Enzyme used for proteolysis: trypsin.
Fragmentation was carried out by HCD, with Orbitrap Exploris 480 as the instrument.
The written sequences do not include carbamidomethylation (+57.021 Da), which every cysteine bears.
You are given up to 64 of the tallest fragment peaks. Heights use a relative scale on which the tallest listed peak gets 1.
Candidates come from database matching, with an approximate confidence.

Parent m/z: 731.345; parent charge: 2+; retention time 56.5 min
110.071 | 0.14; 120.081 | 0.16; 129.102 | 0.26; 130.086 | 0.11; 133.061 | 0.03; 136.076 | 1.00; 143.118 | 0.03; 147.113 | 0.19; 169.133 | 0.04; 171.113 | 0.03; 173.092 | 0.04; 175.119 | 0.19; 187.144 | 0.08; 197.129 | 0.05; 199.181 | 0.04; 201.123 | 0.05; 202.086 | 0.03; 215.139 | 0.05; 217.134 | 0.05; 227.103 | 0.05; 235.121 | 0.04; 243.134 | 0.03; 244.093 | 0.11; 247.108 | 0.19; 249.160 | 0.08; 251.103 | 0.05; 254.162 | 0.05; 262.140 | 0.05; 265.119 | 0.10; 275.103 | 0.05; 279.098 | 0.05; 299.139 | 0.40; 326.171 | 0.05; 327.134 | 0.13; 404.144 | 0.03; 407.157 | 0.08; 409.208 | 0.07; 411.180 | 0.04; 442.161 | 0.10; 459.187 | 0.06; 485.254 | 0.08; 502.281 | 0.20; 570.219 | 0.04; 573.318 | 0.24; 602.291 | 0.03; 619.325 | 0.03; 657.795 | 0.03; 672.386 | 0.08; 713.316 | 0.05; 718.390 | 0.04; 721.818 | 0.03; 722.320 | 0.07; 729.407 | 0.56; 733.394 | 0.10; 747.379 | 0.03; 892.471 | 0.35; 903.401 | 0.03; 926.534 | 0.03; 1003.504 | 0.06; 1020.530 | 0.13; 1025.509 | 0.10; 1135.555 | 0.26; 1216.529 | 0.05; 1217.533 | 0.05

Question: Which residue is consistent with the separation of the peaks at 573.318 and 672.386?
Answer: It works out to 99.068, which fits valine (V) (residue mass 99.068).

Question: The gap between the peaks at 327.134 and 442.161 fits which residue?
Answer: Gap of 115.027 observed, consistent with residue mass 115.027 for aspartate (D).

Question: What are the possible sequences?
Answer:
* YYDQYGVAPMVR, probability 99%

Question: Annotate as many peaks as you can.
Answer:
136.076	immonium Y
729.407	y7
299.139	a2
892.471	y8
1135.555	y10
573.318	y5
502.281	y4
175.119	y1
1020.530	y9
327.134	b2
244.093	internal DQ
442.161	b3
672.386	y6
407.157	internal YDQ
485.254	y4-NH3
1003.504	y9-NH3
251.103	internal YD-CO
279.098	internal YD
570.219	b4
143.118	internal VA-CO
171.113	internal VA

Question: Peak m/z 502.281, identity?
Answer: Identity of m/z 502.281: y4 - the last 4 residues (PMVR), charge 1+.

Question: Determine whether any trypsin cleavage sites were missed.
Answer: There are none.